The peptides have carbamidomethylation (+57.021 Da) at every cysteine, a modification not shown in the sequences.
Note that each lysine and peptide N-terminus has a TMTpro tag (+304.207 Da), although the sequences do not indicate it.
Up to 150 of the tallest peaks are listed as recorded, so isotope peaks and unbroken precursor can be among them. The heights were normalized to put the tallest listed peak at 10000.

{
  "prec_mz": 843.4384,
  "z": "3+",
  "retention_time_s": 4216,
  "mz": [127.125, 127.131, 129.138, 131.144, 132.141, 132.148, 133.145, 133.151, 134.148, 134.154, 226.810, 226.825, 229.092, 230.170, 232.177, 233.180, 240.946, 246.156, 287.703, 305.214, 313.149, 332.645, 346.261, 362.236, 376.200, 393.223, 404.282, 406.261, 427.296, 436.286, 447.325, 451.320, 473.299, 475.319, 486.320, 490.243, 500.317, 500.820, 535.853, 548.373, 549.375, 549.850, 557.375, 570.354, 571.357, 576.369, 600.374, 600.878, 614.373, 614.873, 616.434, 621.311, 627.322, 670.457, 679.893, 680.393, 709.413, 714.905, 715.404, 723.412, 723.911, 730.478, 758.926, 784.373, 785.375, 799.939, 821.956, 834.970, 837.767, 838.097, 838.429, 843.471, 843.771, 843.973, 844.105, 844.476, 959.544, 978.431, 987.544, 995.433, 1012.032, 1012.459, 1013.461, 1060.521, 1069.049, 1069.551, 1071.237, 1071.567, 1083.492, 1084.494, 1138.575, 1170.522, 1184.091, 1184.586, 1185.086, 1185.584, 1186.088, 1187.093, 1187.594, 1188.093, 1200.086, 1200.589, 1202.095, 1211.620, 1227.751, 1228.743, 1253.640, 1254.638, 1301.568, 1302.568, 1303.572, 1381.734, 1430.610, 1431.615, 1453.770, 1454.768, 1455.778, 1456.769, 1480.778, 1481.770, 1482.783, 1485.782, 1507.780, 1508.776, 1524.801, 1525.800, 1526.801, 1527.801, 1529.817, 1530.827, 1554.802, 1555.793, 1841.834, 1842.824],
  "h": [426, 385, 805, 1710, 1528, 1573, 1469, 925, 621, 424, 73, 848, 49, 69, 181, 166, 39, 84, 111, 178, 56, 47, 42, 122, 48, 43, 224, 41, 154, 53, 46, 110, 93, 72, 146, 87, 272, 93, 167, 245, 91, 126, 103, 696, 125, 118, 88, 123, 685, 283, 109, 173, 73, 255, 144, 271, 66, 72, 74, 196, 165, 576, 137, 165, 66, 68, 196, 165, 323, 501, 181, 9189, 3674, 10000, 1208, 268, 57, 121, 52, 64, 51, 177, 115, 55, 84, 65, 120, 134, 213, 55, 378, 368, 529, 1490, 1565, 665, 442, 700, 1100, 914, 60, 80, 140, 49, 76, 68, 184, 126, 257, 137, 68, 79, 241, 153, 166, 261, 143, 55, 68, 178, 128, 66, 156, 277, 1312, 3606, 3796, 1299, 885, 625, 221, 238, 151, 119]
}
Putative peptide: LRLPSQVEMSANNYNNFAR
Probability: 99%
Could also be: none found
Modified residues: only the fixed ones | Elemental formula: C103[13C]7H175N31[15N]2O33S | Precursor mass error: +0.3 ppm | Explained intensity: 24% | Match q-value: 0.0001 | Protein: Uncharacterized protein (Bd3774, Q6MGZ1) | Residues: 201-219 | Order not fixed by the main ion series: L1-R2, P4-S5, A18-R19
What each peak is: 127.125 is tag reporter; 127.131 is tag reporter; 129.138 is tag reporter; 131.144 is tag reporter; 132.141 is tag reporter; 132.148 is tag reporter; 133.145 is tag reporter; 133.151 is tag reporter; 134.148 is tag reporter; 134.154 is tag reporter; 246.156 is y2; 287.703 is b2^2; 305.214 is cleaved tag; 376.200 is y3-NH3; 393.223 is y3; 436.286 is b5^2; 490.243 is y4-NH3; 500.317 is b6^2; 500.820 is b6^2 iso1; 549.850 is b7^2; 557.375 is b2-NH3; 614.373 is b8^2; 614.873 is b8^2 iso1; 621.311 is y5; 670.457 is b3-NH3; 679.893 is b9^2; 723.412 is b10^2; 723.911 is b10^2 iso1; 758.926 is b11^2; 784.373 is y6; 785.375 is y6 iso1; 837.767 is precursor-NH3^3; 838.097 is precursor-NH3^3 iso1; 838.429 is precursor-NH3^3 iso2; 995.433 is y8-NH3; 1012.459 is y8; 1013.461 is y8 iso1; 1083.492 is y9; 1084.494 is y9 iso1; 1170.522 is y10; 1301.568 is y11; 1302.568 is y11 iso1; 1303.572 is y11 iso2; 1430.610 is y12; 1431.615 is y12 iso1; 1841.834 is y16; 1842.824 is y16 iso1

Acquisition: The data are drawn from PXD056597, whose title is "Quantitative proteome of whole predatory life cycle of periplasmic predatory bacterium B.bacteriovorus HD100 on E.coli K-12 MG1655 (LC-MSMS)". Sample source (organism): Bdellovibrio bacteriovorus HD100. Sample details: strain: HD100 and K-12 MG1655; material: cell pellet; genotype: wild type; medium: Ca/HEPES buffer. Proteins were subjected to digestion with trypsin. Data were collected on Orbitrap Fusion Lumos.